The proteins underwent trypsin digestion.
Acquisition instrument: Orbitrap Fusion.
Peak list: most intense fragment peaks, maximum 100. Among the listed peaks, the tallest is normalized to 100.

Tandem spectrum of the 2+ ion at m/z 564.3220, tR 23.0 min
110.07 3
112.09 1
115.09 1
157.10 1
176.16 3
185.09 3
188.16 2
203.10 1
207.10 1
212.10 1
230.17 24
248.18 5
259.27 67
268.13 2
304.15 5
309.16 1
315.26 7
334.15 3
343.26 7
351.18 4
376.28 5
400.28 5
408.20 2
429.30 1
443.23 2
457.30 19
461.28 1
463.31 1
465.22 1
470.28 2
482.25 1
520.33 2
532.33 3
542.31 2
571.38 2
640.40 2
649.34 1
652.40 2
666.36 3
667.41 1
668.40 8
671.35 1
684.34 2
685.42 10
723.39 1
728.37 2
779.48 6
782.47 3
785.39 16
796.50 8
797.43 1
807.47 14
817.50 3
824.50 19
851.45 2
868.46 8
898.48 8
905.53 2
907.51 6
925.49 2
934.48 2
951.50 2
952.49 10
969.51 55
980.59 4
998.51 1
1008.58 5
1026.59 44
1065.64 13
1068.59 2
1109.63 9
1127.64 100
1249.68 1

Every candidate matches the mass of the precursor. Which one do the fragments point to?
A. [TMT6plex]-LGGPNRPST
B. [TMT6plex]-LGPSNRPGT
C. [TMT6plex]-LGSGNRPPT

(A)
Match counts for b and y ions: 12 for A, 5 for B and 5 for C.

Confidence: confident
Ion assignments: R-NH3 immonium (112.09); y2 (207.10); whole tag (230.17); y3 (304.15); a1 (315.26); b1 (343.26); b2 (400.28); a3 (429.30); y4-NH3 (443.23); b3 (457.30); b7++ (461.28); a5 (640.40); b5 (668.40); y6 (671.35); y7 (728.37); y8 (785.39); a6 (796.50); b6-NH3 (807.47); b6 (824.50); a8 (980.59); b8 (1008.58); p (1127.64)